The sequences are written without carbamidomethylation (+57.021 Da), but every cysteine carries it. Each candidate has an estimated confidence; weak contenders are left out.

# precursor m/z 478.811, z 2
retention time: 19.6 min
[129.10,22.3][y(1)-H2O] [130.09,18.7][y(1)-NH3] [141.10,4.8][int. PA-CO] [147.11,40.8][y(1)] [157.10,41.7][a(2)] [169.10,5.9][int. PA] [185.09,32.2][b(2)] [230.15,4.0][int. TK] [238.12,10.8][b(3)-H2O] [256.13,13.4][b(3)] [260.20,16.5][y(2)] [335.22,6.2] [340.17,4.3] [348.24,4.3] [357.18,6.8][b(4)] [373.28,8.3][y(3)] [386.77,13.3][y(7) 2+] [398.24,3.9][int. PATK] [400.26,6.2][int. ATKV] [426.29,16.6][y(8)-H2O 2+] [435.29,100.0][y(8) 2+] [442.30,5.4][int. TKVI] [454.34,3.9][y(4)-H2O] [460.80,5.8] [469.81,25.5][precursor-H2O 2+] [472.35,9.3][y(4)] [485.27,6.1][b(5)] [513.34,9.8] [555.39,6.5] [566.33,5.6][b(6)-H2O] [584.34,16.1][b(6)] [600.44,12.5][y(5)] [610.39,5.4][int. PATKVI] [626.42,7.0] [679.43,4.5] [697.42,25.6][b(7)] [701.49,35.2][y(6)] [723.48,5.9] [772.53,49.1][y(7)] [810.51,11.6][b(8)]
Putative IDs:
- SPATKVIIK, 99%
Molecular formula: C44H81N11O12 | Calculated monoisotopic mass: 955.6066 Da | Share of listed intensity explained: 91% | Precursor neutral mass: 955.607 Da | Order not shown by the fragments: none

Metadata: Precursors were fragmented using HCD. These are synthetic peptides, not a digest.